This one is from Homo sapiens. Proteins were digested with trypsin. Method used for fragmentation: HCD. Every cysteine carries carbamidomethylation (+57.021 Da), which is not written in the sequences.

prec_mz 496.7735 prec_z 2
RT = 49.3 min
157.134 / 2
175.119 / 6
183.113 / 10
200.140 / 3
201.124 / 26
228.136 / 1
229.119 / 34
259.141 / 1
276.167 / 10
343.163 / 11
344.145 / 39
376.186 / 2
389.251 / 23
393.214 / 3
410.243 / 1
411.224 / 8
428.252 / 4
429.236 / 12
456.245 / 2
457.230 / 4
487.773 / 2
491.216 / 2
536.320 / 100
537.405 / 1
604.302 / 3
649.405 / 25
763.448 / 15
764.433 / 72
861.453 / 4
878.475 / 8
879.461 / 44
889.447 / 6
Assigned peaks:
* 175.12 = y1 +R
* 276.17 = y2 +T
* 389.25 = y3 +L
* 536.32 = y4 +F
* 649.41 = y5 +I
* 764.43 = y6 +N[Deamidated]
* 879.46 = y7 +D
* 229.12 = b2 +LD
* 344.15 = b3 +N[Deamidated]
* 457.23 = b4 +I
* 604.30 = b5 +F
* 259.14 = y2-NH3
* 861.45 = y7-H2O
* 201.12 = a2
* 429.24 = a4
* 487.77 = parent-H2O^2
* 376.19 = N[Deamidated]IF internal
* 491.22 = DN[Deamidated]IF internal
First choice: LDN[Deamidated]IFLTR [99%]
Modifications: deamidation on N3
Calculated mass: 991.5338 Da
Mass error: -1.4 ppm
Intensity explained: 84%
Cleavages seen: 7 of 7
From protein: Zinc phosphodiesterase ELAC protein 2 (ELAC2, Q9BQ52)
Location: 105-112
Precursor neutral mass: 991.532 Da